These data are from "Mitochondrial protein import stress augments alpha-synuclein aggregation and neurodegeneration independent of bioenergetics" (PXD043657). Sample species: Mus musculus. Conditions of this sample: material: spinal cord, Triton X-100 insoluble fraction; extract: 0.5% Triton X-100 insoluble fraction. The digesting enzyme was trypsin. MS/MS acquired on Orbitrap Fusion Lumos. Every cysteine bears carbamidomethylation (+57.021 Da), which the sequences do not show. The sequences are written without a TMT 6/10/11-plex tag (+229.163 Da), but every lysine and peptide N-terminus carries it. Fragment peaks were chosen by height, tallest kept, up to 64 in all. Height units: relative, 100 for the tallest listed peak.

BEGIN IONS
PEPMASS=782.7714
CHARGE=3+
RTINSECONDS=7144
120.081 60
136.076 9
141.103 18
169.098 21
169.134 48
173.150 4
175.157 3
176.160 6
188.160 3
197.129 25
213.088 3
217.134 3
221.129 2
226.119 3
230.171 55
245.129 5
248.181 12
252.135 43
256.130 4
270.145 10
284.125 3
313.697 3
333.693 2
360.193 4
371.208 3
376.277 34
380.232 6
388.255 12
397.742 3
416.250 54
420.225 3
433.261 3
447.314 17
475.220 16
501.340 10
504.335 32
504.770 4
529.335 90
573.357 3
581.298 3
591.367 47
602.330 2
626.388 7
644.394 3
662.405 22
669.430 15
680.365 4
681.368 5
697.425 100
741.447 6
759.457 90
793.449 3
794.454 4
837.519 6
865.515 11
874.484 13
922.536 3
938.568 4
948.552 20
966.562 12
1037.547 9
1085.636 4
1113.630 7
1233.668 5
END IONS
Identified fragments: immonium F (120.081), immonium Y (136.076), int(PA-CO) (141.103), int(PA) (169.098), int(PV-CO) (169.134), int(PV) (197.129), int(DP) (213.088), int(FP-CO) (217.134), intact tag (230.171), int(FP) (245.129), int(PAT-H2O) (252.135), int(PAS) (256.130), int(PAT) (270.145), int(DPA) (284.125), int(PVY) (360.193), y1 (376.277), y6²⁺ (380.232), a1 (388.255), b1 (416.250), y2 (447.314), int(PVYD) (475.220), a2 (501.340), y3 (504.335), b2 (529.335), y4-H2O (573.357), y4 (591.367), b3 (626.388), y5-H2O (644.394), y5 (662.405), a4 (669.430), b4 (697.425), y6-H2O (741.447), y6 (759.457), a6 (837.519), b6 (865.515), y7 (874.484), a7 (938.568), b7-H2O (948.552), b7 (966.562), y8 (1037.547), a8 (1085.636), b8 (1113.630), y10 (1233.668)
Proposed sequence: WLPAPATFPVYDPASGAK (firm, 99%)
Calculated mass: 2345.2825 Da | Precursor error: +4.2 ppm | Explained intensity: 93% | Bond coverage: 15 of 17 | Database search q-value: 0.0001 | From protein: Succinate-semialdehyde dehydrogenase, mitochondrial (Aldh5a1, Q8BWF0) | Location: 57-74 | Observed mass: 2345.292 Da | Stretches of unproven order: P5-A6, P9-V10